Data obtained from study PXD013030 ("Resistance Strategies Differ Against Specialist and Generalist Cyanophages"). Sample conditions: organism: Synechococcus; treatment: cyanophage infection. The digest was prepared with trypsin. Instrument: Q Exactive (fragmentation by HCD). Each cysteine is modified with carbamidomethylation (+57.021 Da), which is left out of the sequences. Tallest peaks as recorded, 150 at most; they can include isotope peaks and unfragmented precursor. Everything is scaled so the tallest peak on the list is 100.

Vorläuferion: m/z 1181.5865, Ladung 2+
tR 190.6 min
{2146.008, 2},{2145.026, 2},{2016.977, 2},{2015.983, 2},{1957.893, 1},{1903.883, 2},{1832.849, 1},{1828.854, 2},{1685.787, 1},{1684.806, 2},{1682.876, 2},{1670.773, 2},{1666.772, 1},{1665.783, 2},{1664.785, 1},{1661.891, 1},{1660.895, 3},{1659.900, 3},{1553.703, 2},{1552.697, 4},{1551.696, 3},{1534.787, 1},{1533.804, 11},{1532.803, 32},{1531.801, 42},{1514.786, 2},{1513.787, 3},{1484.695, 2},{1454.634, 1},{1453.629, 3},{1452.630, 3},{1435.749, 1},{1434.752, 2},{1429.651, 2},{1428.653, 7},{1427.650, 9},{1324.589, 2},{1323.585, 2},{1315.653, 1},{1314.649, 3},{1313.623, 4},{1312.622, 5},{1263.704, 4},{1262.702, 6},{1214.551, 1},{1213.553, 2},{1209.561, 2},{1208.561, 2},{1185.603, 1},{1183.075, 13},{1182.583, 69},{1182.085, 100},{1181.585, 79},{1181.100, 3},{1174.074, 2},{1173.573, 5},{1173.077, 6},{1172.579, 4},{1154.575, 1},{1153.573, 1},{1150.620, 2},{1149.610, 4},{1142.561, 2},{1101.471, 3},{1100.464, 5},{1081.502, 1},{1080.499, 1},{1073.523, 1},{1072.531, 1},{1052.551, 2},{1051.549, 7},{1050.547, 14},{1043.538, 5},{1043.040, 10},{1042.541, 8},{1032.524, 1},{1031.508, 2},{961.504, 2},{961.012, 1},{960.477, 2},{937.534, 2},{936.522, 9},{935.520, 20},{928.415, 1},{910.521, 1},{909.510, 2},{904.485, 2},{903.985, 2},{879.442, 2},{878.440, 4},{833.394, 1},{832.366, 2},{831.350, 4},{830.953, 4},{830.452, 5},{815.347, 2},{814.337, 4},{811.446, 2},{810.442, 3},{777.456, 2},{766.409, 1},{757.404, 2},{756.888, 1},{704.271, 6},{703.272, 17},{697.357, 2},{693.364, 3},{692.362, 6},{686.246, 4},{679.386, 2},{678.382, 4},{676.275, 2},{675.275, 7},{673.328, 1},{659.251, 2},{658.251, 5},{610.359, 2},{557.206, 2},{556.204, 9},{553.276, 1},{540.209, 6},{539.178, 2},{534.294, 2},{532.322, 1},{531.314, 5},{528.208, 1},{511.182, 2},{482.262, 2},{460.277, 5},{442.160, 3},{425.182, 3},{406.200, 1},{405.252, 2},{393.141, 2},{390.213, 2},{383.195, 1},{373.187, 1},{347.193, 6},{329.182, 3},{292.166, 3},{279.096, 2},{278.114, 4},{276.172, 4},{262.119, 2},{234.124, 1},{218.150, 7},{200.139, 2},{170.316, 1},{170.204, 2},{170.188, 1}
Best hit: YDYNFKPGDIVN[Deamidated]GTVFALEAK
Conf.: 99%
Next best: none
Modifications: deamidation on N12 | Explained intensity: 84% | Bond coverage: 16 of 20 | Neutral mass: 2361.158 Da | Residues whose order the peaks leave open: Y1-D2, G8-D9, G13-T14, A20-K21
Ions assigned:
m/z 218.150: y2
m/z 347.193: y3
m/z 460.277: y4
m/z 531.314: y5
m/z 678.382: y6
m/z 777.456: y7
m/z 935.520: y9
m/z 1050.547: y10
m/z 1149.610: y11
m/z 1262.702: y12
m/z 1434.752: y14
m/z 1531.801: y15
m/z 766.409: y15 2+
m/z 1659.900: y16
m/z 830.452: y16 2+
m/z 903.985: y17 2+
m/z 961.012: y18 2+
m/z 1042.541: y19 2+
m/z 279.096: b2
m/z 442.160: b3
m/z 556.204: b4
m/z 703.272: b5
m/z 928.415: b7
m/z 1100.464: b9
m/z 1213.553: b10
m/z 1312.622: b11
m/z 1427.650: b12
m/z 2015.983: b18
m/z 2145.026: b19
m/z 200.139: y2-H2O
m/z 329.182: y3-H2O
m/z 1513.787: y15-H2O
m/z 757.404: y15-H2O 2+
m/z 539.178: b4-NH3
m/z 686.246: b5-NH3
m/z 814.337: b6-NH3
m/z 528.208: a4
m/z 675.275: a5
m/z 1172.579: p-H2O 2+
m/z 1173.077: p-NH3 2+
m/z 1181.585: p 2+
m/z 234.124: NF-CO internal
m/z 262.119: NF internal
m/z 276.172: FK internal
m/z 278.114: YN internal
m/z 383.195: PGDI internal
m/z 390.213: NFK internal
m/z 393.141: DYN internal
m/z 425.182: YNF internal
m/z 482.262: PGDIV internal
m/z 540.209: DYNF internal
m/z 553.276: YNFK internal
m/z 532.322: y5 iso1
m/z 557.206: b4 iso1
m/z 676.275: a5 iso1
m/z 679.386: y6 iso1
m/z 704.271: b5 iso1
m/z 815.347: b6-NH3 iso1
m/z 830.953: y16 2+ iso1
m/z 904.485: y17 2+ iso1
m/z 936.522: y9 iso1
m/z 937.534: y9 iso2
m/z 1043.040: y19 2+ iso1
m/z 1043.538: y19 2+ iso2
m/z 1051.549: y10 iso1
m/z 1052.551: y10 iso2
m/z 1101.471: b9 iso1
m/z 1150.620: y11 iso1
m/z 1173.573: p-NH3 2+ iso1
m/z 1174.074: p-NH3 2+ iso2
m/z 1182.085: p 2+ iso1
m/z 1182.583: p 2+ iso2
m/z 1183.075: p 2+ iso3
m/z 1214.551: b10 iso1
m/z 1263.704: y12 iso1
m/z 1313.623: b11 iso1
m/z 1428.653: b12 iso1
m/z 1429.651: b12 iso2
m/z 1435.749: y14 iso1
m/z 1514.786: y15-H2O iso1
m/z 1532.803: y15 iso1
m/z 1533.804: y15 iso2
m/z 1660.895: y16 iso1
m/z 1661.891: y16 iso2
m/z 2016.977: b18 iso1